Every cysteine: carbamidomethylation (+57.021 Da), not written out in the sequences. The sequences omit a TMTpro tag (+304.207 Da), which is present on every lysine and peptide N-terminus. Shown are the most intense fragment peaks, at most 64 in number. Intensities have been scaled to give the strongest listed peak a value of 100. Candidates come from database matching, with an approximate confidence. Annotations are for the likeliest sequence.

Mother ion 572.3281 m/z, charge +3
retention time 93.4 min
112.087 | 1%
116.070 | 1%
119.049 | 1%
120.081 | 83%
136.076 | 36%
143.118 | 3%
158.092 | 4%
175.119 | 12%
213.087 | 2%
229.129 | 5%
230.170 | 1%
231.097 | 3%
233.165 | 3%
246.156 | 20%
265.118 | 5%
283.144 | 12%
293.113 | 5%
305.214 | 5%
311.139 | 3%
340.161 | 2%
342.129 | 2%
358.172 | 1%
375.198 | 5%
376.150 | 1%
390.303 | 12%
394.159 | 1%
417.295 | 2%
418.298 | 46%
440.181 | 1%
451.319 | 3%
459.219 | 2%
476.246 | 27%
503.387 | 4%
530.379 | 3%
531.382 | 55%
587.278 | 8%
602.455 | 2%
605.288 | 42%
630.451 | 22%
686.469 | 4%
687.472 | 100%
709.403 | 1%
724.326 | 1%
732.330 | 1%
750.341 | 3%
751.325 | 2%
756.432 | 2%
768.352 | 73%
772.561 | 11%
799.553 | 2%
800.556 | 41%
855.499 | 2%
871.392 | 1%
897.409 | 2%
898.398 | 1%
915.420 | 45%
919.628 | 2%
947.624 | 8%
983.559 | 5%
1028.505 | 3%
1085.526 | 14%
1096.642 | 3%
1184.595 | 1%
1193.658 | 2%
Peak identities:
mz,ion
175.119,y1 +R
246.156,y2 +A
375.198,y3 +E
476.246,y4 +T
605.288,y5 +E
768.352,y6 +Y
915.420,y7 +F
1028.505,y8 +L
1085.526,y9 +G
1184.595,y10 +V
418.298,b1 +I
531.382,b2 +I
630.451,b3 +V
687.472,b4 +G
800.556,b5 +L
947.624,b6 +F
158.092,y1-NH3
229.129,y2-NH3
358.172,y3-NH3
459.219,y4-NH3
587.278,y5-H2O
750.341,y6-H2O
751.325,y6-NH3
897.409,y7-H2O
898.398,y7-NH3
390.303,a1
503.387,a2
602.455,a3
772.561,a5
919.628,a6
213.087,int ET-H2O
231.097,int ET
265.118,int YE-CO
283.144,int FY-CO
293.113,int YE
311.139,int FY
376.150,int YET-H2O
394.159,int YET
440.181,int FYE
112.087,imm(R-NH3)
120.081,imm(F)
136.076,imm(Y)
305.214,whole tag
Ranking:
- IIVGLFYETEAR	confident
Modifications: only the fixed ones
Error: -0.1 ppm
Share of listed intensity explained: 94%
Backbone bonds with an ion: 11 of 11
From protein: Gamma-aminobutyric acid type B receptor subunit 1 (Gabbr1, Q9Z0U4)
Neutral mass: 1713.962 Da

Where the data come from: organism=Rattus norvegicus. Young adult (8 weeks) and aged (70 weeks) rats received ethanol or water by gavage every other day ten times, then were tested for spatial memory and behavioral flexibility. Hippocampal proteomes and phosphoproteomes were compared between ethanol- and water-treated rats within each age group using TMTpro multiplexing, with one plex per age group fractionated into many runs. Sample details: material: hippocampus; time: aged (70 weeks old at start); tmt mix: ethanol gavage and water gavage rats; fraction: 16. The proteins had been digested by trypsin. Analysis was carried out on Q Exactive HF.